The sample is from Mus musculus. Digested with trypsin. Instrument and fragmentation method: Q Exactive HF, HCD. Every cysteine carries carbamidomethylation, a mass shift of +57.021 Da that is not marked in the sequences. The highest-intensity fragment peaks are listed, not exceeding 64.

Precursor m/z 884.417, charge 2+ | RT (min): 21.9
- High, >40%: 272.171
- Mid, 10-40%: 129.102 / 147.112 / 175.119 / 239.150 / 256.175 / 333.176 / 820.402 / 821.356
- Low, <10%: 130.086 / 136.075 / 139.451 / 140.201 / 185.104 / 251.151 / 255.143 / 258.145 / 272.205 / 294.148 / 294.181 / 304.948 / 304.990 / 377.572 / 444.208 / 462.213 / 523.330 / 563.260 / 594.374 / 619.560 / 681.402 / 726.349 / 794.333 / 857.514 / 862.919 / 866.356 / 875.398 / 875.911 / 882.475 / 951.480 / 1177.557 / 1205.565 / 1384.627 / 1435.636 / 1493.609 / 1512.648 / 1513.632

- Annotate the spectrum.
  147.112 (y1); 333.176 (y3); 462.213 (y4); 563.260 (y5); 1512.648 (y14); 256.175 (b2); 523.330 (b5); 594.374 (b6); 681.402 (b7); 882.475 (b9); 1205.565 (b11); 1435.636 (b13); 129.102 (y1-H2O); 130.086 (y1-NH3); 258.145 (y2-H2O); 444.208 (y4-H2O); 239.150 (b2-NH3); 875.398 (precursor-H2O²⁺); 875.911 (precursor-NH3²⁺); 136.075 (immonium Y)

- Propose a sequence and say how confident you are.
  - VRPAVASSNCYTEGEK, 99%

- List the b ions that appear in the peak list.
  b2, b5, b6, b7, b9, b11 and b13.